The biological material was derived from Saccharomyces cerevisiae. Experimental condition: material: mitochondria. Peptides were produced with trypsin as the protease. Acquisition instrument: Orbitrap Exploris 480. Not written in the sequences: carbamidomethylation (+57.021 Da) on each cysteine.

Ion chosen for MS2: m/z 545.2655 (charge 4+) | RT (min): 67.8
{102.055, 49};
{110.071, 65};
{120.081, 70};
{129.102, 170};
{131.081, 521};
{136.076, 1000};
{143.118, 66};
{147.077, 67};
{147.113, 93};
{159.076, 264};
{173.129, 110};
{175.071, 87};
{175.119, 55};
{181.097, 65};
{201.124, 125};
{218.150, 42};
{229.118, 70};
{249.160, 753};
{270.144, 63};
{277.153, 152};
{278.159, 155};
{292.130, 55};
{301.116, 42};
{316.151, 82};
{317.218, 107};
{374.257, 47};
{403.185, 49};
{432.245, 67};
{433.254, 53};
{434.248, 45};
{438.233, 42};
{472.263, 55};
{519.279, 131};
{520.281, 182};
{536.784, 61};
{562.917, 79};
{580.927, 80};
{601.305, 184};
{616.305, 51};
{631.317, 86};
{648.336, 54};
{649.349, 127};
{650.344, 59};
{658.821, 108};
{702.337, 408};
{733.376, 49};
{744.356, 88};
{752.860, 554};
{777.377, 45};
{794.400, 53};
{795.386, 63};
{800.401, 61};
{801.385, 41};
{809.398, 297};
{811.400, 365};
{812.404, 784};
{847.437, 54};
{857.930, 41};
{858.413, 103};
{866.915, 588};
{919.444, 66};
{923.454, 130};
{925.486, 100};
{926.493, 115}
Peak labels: 175.119 -> y1, 472.263 -> y7^2, 536.784 -> y8^2, 601.305 -> y9^2, 658.821 -> y10^2, 702.337 -> y11^2, 752.860 -> y12^2, 809.398 -> y13^2, 866.915 -> y14^2, 923.454 -> y15^2, 159.076 -> b2, 926.493 -> y7-NH3, 800.401 -> y13-H2O^2, 131.081 -> a2, 316.151 -> SLD internal, 102.055 -> immonium E, 110.071 -> immonium H, 120.081 -> immonium F
Top candidate: SASSLDLTSDEEKHREFAR, 99%
Mods: none | Theoretical neutral mass: 2177.0349 Da | Intensity explained: 37% | Protein match: Phosphatidylserine decarboxylase proenzyme 1, mitochondrial (PSD1, P39006) | Position in protein: 251-269 | Taxon: Saccharomyces cerevisiae | Measured neutral mass: 2177.033 Da | Stretches of unproven order: S1-A2, K13-A18